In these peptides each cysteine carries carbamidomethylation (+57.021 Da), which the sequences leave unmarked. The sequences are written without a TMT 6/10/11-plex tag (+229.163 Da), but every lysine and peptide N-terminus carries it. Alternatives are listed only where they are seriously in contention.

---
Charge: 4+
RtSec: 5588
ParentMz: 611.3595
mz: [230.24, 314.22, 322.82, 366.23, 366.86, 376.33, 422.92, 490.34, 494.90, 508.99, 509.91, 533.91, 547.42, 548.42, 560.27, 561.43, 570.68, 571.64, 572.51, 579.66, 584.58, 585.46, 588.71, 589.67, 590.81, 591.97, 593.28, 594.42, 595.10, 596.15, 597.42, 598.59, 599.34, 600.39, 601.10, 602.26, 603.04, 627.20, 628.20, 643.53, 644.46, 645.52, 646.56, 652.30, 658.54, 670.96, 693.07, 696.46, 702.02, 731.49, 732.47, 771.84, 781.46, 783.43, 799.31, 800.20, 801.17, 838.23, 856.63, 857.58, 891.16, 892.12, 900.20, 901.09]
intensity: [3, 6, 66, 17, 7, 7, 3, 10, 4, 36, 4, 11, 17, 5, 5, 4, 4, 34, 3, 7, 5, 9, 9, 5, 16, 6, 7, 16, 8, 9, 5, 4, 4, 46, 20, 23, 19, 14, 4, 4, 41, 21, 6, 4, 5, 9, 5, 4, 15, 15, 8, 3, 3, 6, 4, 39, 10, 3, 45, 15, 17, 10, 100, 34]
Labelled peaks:
376.33 y1 +K
490.34 y2 +N
547.42 y3 +G
644.46 y4 +P
322.82 y4++
731.49 y5 +S
366.23 y5++
508.99 b6++
658.54 b9++ +PDS
702.02 b10++ +S
800.20 b12++ +PV
856.63 b13++ +L
900.20 b14++ +S
891.16 b14-H2O++
548.42 y3 isotope
645.52 y4 isotope
732.47 y5 isotope
Peptide: VGVSSKPDSSPVLSPGNK (99%)
Mods: only the fixed ones; Molecular formula: C99[13C]12H187N24[15N]3O33; Theoretical neutral mass: 2441.4098 Da; Explained intensity: 51%; Cleavages seen: 9 of 17; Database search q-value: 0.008; Protein match: Misshapen-like kinase 1 (MINK1, Q8N4C8); Position in protein: 769-786; Protein's organism: Homo sapiens; Neutral mass: 2441.409 Da; Order not fixed by the main ion series: V1-K6, P7-S9, P11-V12

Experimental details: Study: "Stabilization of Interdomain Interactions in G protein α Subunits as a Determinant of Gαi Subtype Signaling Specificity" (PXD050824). The sample was sourced from Homo sapiens. Proximity-labeling proteomics compared the interaction partners of the closely related G protein subunits Gαi1 and Gαi2 to explain why Gαi1 engages targets such as PDZ-RhoGEF more strongly. Labeled proteins were digested on bead, multiplexed with TMT 11-plex and fractionated, so each run mixes all conditions. On-bead tryptic digestion of proximity-labeled proteins, TMT 11-plex labeling, high-pH reversed-phase fractionation into eight fractions; nanoLC C18 50 cm, Orbitrap Fusion with multinotch SPS-MS3 quantitation. Proteolysis: trypsin. Tandem mass spectra were obtained on Orbitrap Fusion by means of CID fragmentation. Low-resolution MS/MS; allow 0.5 m/z on fragment masses.